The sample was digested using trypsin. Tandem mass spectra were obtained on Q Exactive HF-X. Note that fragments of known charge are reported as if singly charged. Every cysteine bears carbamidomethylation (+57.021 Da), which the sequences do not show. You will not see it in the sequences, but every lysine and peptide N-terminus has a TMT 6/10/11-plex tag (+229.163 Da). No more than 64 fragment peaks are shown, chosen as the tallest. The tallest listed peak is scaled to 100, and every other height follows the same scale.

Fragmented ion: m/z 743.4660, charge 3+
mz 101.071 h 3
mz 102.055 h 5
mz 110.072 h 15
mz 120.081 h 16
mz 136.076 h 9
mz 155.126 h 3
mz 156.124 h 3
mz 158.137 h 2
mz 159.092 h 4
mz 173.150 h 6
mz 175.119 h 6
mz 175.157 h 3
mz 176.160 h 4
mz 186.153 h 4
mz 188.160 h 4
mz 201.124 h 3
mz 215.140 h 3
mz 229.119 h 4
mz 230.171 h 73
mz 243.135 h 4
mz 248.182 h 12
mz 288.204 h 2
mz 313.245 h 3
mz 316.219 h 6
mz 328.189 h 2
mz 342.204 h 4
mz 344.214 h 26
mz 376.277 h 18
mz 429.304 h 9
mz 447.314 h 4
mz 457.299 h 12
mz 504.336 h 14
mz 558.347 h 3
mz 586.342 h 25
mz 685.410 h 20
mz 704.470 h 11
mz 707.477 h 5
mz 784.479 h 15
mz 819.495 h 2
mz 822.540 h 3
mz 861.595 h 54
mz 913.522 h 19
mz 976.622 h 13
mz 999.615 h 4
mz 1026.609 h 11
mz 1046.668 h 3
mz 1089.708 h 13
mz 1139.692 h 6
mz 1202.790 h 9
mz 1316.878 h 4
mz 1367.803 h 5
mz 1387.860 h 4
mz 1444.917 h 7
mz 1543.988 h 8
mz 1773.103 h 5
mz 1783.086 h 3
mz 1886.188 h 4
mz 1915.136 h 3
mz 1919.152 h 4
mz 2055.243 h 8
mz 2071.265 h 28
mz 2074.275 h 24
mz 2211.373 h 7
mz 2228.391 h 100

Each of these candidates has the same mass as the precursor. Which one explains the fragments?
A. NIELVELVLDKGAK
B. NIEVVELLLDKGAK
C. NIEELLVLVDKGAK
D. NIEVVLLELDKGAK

NIEVVELLLDKGAK, candidate B. Match counts for b and y ions: 11 for A, 18 for B, 9 for C and 15 for D.

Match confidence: confident, 99%
Fragment assignments:
* 102.055 = immonium E
* 201.124 = internal EV-CO
* 215.140 = internal IE-CO
* 229.119 = internal EV
* 230.171 = tag ion
* 243.135 = internal IE
* 316.219 = a1+
* 328.189 = internal EVV
* 342.204 = internal IEV
* 344.214 = b1+
* 376.277 = y1+
* 429.304 = a2+
* 447.314 = y2+
* 457.299 = b2+
* 504.336 = y3+
* 558.347 = a3+
* 586.342 = b3+
* 685.410 = b4+
* 784.479 = b5+
* 861.595 = y4+
* 913.522 = b6+
* 976.622 = y5+
* 1026.609 = b7+
* 1089.708 = y6+
* 1139.692 = b8+
* 1202.790 = y7+
* 1367.803 = b10+
* 1444.917 = y9+
* 1543.988 = y10+
* 2228.391 = parent+